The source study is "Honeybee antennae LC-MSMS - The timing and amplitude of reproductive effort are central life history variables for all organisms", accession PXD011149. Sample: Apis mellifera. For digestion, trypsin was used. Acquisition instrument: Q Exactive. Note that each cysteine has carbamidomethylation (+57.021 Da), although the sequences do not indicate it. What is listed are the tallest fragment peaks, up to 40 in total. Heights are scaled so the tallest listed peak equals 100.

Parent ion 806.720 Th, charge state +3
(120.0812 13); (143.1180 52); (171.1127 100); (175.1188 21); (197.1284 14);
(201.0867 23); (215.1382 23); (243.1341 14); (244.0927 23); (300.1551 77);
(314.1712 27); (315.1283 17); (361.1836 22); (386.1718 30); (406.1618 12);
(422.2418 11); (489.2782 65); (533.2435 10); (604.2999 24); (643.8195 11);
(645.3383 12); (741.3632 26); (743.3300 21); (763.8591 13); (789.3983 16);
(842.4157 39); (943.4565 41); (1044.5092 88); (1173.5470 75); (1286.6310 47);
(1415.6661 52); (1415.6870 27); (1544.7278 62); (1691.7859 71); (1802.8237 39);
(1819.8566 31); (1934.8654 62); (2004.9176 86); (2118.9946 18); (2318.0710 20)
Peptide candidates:
  VAELADQFEELETTTHDKGER [very high]
PTMs: none
Calculated mass: 2417.1347 Da
Matched intensity: 83%
Bonds covered: 17 of 20
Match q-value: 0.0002
Order not shown by the fragments: V1-A2, L4-A5, G19-E20
Ion assignments:
(120.0812 13) "immonium F"; (143.1180 52) "a2"; (171.1127 100) "b2"; (175.1188 21) "y1"; (197.1284 14) "unknown";
(201.0867 23) "int(AE)"; (215.1382 23) "int(EL-CO)"; (243.1341 14) "int(EL)"; (244.0927 23) "int(DQ)"; (300.1551 77) "b3";
(314.1712 27) "int(AEL)"; (315.1283 17) "int(ADQ)"; (361.1836 22) "y3"; (386.1718 30) "unknown"; (406.1618 12) "int(FEE)";
(422.2418 11) "unknown"; (489.2782 65) "y4"; (533.2435 10) "unknown"; (604.2999 24) "y5"; (643.8195 11) "y11^2";
(645.3383 12) "unknown"; (741.3632 26) "y6"; (743.3300 21) "unknown"; (763.8591 13) "y13-H2O^2"; (789.3983 16) "unknown";
(842.4157 39) "y7"; (943.4565 41) "y8"; (1044.5092 88) "y9"; (1173.5470 75) "y10"; (1286.6310 47) "y11";
(1415.6661 52) "y12"; (1415.6870 27) "unknown"; (1544.7278 62) "y13"; (1691.7859 71) "y14"; (1802.8237 39) "y15-NH3";
(1819.8566 31) "y15"; (1934.8654 62) "y16"; (2004.9176 86) "unknown"; (2118.9946 18) "y18"; (2318.0710 20) "unknown"